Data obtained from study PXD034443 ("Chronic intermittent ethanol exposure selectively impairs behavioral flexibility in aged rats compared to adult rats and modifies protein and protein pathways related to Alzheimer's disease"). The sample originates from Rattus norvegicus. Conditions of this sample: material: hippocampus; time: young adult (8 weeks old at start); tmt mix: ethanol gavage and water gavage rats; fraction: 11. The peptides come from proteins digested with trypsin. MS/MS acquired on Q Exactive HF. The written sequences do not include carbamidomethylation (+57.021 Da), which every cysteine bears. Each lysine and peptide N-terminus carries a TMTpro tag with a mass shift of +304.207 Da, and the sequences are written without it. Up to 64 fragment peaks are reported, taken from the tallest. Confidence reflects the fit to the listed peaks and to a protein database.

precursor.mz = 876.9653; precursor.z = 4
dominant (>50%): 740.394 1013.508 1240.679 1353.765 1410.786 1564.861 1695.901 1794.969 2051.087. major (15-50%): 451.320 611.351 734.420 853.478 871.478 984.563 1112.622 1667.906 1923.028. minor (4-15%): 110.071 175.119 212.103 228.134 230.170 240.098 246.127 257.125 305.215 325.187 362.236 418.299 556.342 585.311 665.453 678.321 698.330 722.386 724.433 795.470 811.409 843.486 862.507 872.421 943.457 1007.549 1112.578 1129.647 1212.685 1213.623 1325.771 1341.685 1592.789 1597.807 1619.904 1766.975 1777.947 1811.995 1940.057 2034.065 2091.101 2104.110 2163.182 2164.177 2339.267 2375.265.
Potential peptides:
1. GMQIHIQQIGPGMVQQIQTVCIECK 99%
Mods: only the fixed ones | Chemical formula: C138[13C]14H256N38[15N]4O43S4 | Calculated mass: 3503.8370 Da | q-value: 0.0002 | Protein: DnaJ (Hsp40) homolog, subfamily A, member 4 (Dnaja4, Q4QR73) | Protein positions: 316-340 | Protein's organism: Rattus norvegicus | Neutral mass: 3503.832 Da
Identified fragments: 451.320 = y1; 611.351 = y2; 740.394 = y3; 853.478 = y4; 1013.508 = y5; 1112.578 = y6; 1213.623 = y7; 1341.685 = y8; 362.236 = b1; 734.420 = b4; 871.478 = b5; 984.563 = b6; 1112.622 = b7; 1240.679 = b8; 1353.765 = b9; 1410.786 = b10; 1564.861 = b12; 1695.901 = b13; 1794.969 = b14; 1923.028 = b15; 2051.087 = b16; 2164.177 = b17; 722.386 = y3-H2O; 1777.947 = b14-NH3; 2034.065 = b16-NH3; 2375.265 = b19-H2O; 843.486 = a5; 1212.685 = a8; 1325.771 = a9; 1667.906 = a13; 1766.975 = a14; 212.103 = internal GPG; 228.134 = internal VQ; 257.125 = internal QQ; 325.187 = internal IGPG; 110.071 = imm H; 305.215 = intact tag